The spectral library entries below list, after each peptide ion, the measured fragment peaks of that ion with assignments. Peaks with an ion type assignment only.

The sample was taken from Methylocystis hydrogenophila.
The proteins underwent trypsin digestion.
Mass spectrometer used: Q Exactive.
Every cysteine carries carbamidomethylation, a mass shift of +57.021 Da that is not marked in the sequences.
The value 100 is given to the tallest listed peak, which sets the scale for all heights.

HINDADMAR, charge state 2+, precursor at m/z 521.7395
86.097	10	Imm-L/I
104.053	2	Imm-M
110.072	100	Imm-H
112.087	2	Imm-R-NH3
158.093	5	y1-NH3
175.119	25	y1
223.155	88	a2
229.129	2	y2-NH3
251.150	44	b2
347.181	5	b3-H2O
377.196	23	y3
416.143	2	int NDAD
492.225	2	y4
512.732	8	precursor-H2O++
563.260	16	y5
666.281	5	b6
678.288	7	y6
775.303	7	y7-NH3
792.330	79	y7
905.414	37	y8
Confidence: very strong, 99%

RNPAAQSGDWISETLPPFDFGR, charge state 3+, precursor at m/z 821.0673
175.119	3	y1
217.082	3	int SE
271.152	3	b2
300.120	11	int SET-H2O
318.130	3	int SET
369.683	3	y6++
379.209	13	y3
418.209	20	y7++
439.241	3	b4
457.208	3	int PPFD
510.278	5	b5
542.249	9	b10++
598.793	4	b11++
633.306	3	y11++
638.338	6	b6
641.309	3	y5
642.314	3	b12++
697.827	3	b13-H2O++
738.358	10	y6
748.352	6	b14-H2O++
782.385	8	b8
817.394	3	y7-H2O
818.386	4	y7-NH3
835.409	100	y7
897.417	24	b9
948.494	7	y8
1049.544	7	y9
1083.497	21	b10
1168.589	3	a11
1178.584	3	y10
1196.583	16	b11
1265.618	13	y11
1495.684	4	b14-H2O
1598.797	3	a15
1626.798	8	b15
Confidence: very strong, 99%

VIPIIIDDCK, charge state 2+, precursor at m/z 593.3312
84.081	4	Imm-K-NH3
86.097	51	Imm-L/I
129.102	7	y1-H2O
130.087	3	y1-NH3
147.113	7	y1
183.149	95	int IP-CO
185.165	68	a2
199.181	3	int II-CO
211.144	71	int IP
213.160	20	b2
227.176	5	int II
289.133	1	y2-H2O
290.116	1	y2-NH3
307.143	38	y2
324.228	23	int IPI
422.171	10	y3
437.313	4	int IPII
457.232	3	int IIDD
487.255	57	y8++
537.198	19	y4
552.340	4	int PIIID
650.281	44	y5
667.367	10	int PIIIDD
745.358	3	y6-H2O
763.365	100	y6
876.450	22	y7
973.503	52	y8
Confidence: very strong, 99%

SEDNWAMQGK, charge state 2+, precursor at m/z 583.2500
84.045	8	Imm-E-H2O
84.081	8	Imm-K-NH3
87.056	5	Imm-N
101.072	4	Imm-Q
102.055	9	Imm-E
104.053	3	Imm-M
129.102	14	y1-H2O
130.086	5	y1-NH3
147.113	9	y1
159.092	14	Imm-W
186.124	5	y2-H2O
189.087	100	a2
199.072	3	b2-H2O
202.082	13	int DN-CO
204.134	30	y2
217.082	51	b2
230.077	18	int DN
258.123	4	int WA
260.107	3	int MQ
314.182	9	y3-H2O
315.166	15	y3-NH3
332.193	26	y3
416.155	5	int DNW
446.151	4	b4
463.233	33	y4
487.194	8	int DNWA
534.271	38	y5
574.742	3	precursor-NH3++
686.245	3	b6-NH3
703.320	3	y6-NH3
720.350	40	y6
834.393	10	y7
931.406	3	y8-H2O
932.393	8	y8-NH3
949.419	58	y8
1060.447	3	y9-H2O
Confidence: very strong, 99%

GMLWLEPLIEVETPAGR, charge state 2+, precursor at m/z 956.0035
159.092	14	Imm-W
189.069	7	b2
302.153	14	b3
400.229	9	y4
488.233	11	b4
501.279	8	y5
601.316	7	b5
630.323	5	y6
729.390	7	y7
730.361	9	b6
858.431	14	y8
971.515	7	y9
1181.651	100	y11
1310.694	32	y12
1423.781	22	y13
Confidence: very strong, 99%